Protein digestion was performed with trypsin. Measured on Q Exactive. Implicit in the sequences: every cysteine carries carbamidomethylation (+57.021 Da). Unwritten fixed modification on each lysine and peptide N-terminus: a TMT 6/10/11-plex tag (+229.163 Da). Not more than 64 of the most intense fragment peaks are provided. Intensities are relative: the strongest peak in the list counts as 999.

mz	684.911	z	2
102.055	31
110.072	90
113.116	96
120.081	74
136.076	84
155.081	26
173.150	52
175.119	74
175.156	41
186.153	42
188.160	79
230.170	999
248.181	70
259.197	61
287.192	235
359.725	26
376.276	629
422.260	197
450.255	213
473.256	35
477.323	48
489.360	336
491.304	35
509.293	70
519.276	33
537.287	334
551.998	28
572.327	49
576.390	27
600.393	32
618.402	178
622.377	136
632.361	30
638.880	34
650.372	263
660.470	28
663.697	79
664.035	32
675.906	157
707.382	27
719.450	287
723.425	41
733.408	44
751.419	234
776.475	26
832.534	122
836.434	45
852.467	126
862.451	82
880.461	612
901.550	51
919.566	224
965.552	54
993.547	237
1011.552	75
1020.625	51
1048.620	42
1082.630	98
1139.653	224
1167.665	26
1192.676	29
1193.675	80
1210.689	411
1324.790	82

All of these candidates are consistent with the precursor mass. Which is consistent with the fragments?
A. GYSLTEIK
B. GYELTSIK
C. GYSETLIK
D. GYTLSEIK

A, which is GYSLTEIK. Matches among the b and y ions: 14 for A, 9 for B, 10 for C and 10 for D.

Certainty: 99%
What each peak is: 102.055 E immonium | 136.076 Y immonium | 230.170 tag ion | 259.197 a1 | 287.192 b1 | 376.276 y1 | 422.260 a2 | 450.255 b2 | 489.360 y2 | 509.293 a3 | 519.276 b3-18 | 537.287 b3 | 600.393 y3-18 | 618.402 y3 | 622.377 a4 | 632.361 b4-18 | 650.372 b4 | 675.906 precursor-18^2 | 719.450 y4 | 723.425 a5 | 733.408 b5-18 | 751.419 b5 | 832.534 y5 | 852.467 a6 | 862.451 b6-18 | 880.461 b6 | 901.550 y6-18 | 919.566 y6 | 965.552 a7 | 993.547 b7 | 1082.630 y7